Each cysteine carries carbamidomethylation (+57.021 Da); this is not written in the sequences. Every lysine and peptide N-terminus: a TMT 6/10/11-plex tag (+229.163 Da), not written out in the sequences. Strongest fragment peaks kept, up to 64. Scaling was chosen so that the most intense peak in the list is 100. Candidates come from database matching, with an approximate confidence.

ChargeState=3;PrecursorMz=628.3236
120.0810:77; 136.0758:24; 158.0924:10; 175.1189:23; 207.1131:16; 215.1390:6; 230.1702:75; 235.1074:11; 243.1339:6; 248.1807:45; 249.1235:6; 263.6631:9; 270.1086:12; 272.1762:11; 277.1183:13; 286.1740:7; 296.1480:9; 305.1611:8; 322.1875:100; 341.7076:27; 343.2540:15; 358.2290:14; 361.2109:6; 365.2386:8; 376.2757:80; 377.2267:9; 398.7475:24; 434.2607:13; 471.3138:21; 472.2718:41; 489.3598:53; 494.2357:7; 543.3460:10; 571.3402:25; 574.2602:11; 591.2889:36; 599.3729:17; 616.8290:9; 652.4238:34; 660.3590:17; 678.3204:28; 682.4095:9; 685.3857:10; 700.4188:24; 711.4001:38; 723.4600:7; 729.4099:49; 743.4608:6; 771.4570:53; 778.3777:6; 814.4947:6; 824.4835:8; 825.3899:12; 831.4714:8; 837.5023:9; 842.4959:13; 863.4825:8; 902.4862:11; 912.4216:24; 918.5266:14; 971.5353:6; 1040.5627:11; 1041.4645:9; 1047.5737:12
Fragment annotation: {"175.1189": "y1 +R", "322.1875": "y2 +F", "494.2357": "y4 +GD", "591.2889": "y5 +P", "296.1480": "y5++", "678.3204": "y6 +S", "825.3899": "y7 +F", "912.4216": "y8 +S", "1041.4645": "y9 +E", "358.2290": "b1 +Q", "472.2718": "b2 +N", "571.3402": "b3 +V", "729.4099": "b5 +GT", "842.4959": "b6 +L", "971.5353": "b7 +E", "158.0924": "y1-NH3", "305.1611": "y2-NH3", "574.2602": "y5-NH3", "711.4001": "b5-H2O", "824.4835": "b6-H2O", "1040.5627": "b8-H2O", "543.3460": "a3", "814.4947": "a6", "207.1131": "SF-CO internal", "215.1390": "TL internal", "235.1074": "SF internal", "243.1339": "LE internal", "270.1086": "PGD internal", "120.0810": "immonium F", "230.1702": "tag ion"}
ID: QNVGTLESFSPGDFR, probability 0.99
Modified residues: only the fixed ones; Precursor mass error: +3.5 ppm; Backbone bonds with an ion: 12 of 14; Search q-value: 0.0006; Species: Homo sapiens; Measured neutral mass: 1881.949 Da

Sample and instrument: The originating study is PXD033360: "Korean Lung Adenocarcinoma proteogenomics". The sample under study is from Homo sapiens. Recorded for this sample: material: lung tissue; clinical group: never-smoker lung adenocarcinoma without EGFR or ALK alteration; extract: tryptic peptides, high-pH reversed-phase fraction, global proteome; fraction: 9. The protease used was trypsin. Tandem mass spectra were obtained on Q Exactive by means of HCD fragmentation.